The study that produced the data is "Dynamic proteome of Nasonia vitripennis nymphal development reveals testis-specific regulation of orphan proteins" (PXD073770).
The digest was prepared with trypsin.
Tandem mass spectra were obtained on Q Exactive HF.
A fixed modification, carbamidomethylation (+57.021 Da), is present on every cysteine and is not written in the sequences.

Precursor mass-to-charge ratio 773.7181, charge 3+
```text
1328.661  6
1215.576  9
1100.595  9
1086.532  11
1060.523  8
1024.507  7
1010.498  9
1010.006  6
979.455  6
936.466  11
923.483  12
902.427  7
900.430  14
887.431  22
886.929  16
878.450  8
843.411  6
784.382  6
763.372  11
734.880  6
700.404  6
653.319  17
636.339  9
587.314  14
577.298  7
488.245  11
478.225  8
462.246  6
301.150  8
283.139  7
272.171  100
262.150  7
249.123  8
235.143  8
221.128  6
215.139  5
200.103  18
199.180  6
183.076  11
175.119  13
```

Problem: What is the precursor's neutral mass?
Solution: Neutral mass: 2318.132 Da; formula: (m/z − 1.00728) × 3.

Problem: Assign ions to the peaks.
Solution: 175.119 [y1 +R]; 262.150 [y2 +S]; 478.225 [y4 +SE]; 577.298 [y5 +V]; 763.372 [y6 +W]; 900.430 [y7 +H]; 1086.532 [y9 +SV]; 1215.576 [y10 +E]; 1328.661 [y11 +L]; 843.411 [y14(2+) +TQQ]; 886.929 [y15(2+) +S]; 936.466 [y16(2+) +V]; 1010.006 [y17(2+) +F]; 1060.523 [y18(2+) +T]; 200.103 [b2 +AQ]; 301.150 [b3 +T]; 784.382 [y13-NH3(2+)]; 183.076 [b2-NH3]; 283.139 [b3-H2O]; 887.431 [y15(2+) iso1]

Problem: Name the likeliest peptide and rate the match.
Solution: AQTFVSTQQLESVHWVSESR - 0.99

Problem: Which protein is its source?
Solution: Lethal giant larvae homologue 2 domain-containing protein (A0A7M7H4I0), residues 226 to 245 (shared; other genes: 3).

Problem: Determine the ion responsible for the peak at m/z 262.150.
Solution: m/z 262.150 is due to y2, that is, the last 2 residues (SR), charge 1+.

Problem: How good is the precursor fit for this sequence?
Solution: We calculate m/z 773.7170, so the error is +1.4 ppm.

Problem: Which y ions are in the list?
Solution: y1, y2, y4, y5, y6, y7, y9, y10, y11, y14, y15, y16, y17 and y18.